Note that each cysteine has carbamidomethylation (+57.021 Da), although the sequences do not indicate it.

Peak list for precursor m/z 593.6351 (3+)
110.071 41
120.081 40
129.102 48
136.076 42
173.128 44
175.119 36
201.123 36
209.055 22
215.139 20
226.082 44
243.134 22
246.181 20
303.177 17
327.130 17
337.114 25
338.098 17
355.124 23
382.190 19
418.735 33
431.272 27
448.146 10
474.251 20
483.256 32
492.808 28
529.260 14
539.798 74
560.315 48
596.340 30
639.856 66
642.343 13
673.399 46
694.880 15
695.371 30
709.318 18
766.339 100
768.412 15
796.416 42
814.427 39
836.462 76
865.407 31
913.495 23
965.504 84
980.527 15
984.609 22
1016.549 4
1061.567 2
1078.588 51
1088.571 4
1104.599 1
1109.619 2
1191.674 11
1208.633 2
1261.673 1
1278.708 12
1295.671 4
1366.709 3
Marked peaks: 175.119 = y1+ +R, 303.177 = y2+ +Q, 431.272 = y3+ +K, 560.315 = y4+ +E, 673.399 = y5+ +L, 836.462 = y6+ +Y, 418.735 = y6++, 965.504 = y7+ +E, 483.256 = y7++, 1078.588 = y8+ +L, 539.798 = y8++, 1191.674 = y9+ +L, 596.340 = y9++, 1278.708 = y10+ +S, 639.856 = y10++, 768.412 = y12++ +EQ, 474.251 = y7-H2O++, 1061.567 = y8-NH3+, 1261.673 = y10-NH3+, 694.880 = y11-H2O++, 695.371 = y11-NH3++, 226.082 = b2-H2O+, 355.124 = b3-H2O+, 173.128 = internal SL-CO, 201.123 = internal SL, 215.139 = internal LE-CO, 243.134 = internal LE, 136.076 = immonium Y
Best hit: ENEQSLLEYLEKQR 0.99
Mods: none | Molecular formula: C76H123N21O28 | Explained intensity: 61% | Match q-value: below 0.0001 | Source protein: DNA mismatch repair protein Msh6 (MSH6, P52701) | Protein positions: 946-959 | Observed mass: 1777.883 Da

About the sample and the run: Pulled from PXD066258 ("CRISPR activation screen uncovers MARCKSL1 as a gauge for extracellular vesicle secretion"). Organism of origin: Homo sapiens. Digestion protease: trypsin. Peptides were fragmented with HCD.